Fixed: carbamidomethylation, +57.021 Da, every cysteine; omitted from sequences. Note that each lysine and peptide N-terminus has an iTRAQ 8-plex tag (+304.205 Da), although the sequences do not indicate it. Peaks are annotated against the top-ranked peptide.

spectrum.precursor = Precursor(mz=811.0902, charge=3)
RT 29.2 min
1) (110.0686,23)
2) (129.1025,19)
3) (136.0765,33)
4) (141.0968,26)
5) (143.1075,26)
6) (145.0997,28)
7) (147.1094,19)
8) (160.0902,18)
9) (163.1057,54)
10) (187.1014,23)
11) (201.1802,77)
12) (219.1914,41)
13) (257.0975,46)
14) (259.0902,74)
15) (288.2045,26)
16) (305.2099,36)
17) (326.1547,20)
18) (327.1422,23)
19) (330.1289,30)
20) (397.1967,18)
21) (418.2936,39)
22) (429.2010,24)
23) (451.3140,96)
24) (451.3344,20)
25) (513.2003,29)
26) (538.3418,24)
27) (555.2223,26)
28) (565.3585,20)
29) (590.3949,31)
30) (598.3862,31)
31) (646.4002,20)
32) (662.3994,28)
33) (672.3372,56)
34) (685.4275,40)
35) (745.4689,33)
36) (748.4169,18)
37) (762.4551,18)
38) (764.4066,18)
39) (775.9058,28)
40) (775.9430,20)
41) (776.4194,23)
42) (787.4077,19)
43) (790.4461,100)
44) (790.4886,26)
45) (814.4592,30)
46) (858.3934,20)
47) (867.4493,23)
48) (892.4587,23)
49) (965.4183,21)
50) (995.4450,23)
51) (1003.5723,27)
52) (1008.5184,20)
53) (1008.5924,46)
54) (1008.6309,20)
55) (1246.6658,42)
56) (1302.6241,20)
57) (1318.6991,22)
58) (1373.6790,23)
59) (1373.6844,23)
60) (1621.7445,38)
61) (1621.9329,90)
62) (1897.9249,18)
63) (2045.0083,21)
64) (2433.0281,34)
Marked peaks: 136.0765: imm Y, 305.2099: intact tag, 451.3140: y1, 685.4275: y3, 790.4461: b5, 814.4592: y4, 1302.6241: b10, 1373.6844: b11
Candidates:
1. ATLAEPNDGEALMEYAK - probable, 90%
PTMs: only the fixed ones | Precursor mass error: -3.1 ppm | Intensity explained: 19% | Cleavages seen: 6 of 16 | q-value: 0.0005 | Neutral mass: 2430.249 Da | Residues the ladder does not order: A1-E5, P6-E10, L12-M13, Y15-A16

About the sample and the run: In terms of species, the sample is from Arachis hypogaea. Recorded for this sample: run type: fraction series; material: shell; extract: high-pH reversed-phase peptide fraction; itraq channels: mixed treatment conditions. The protease used was trypsin. For these measurements the instrument was TripleTOF 5600.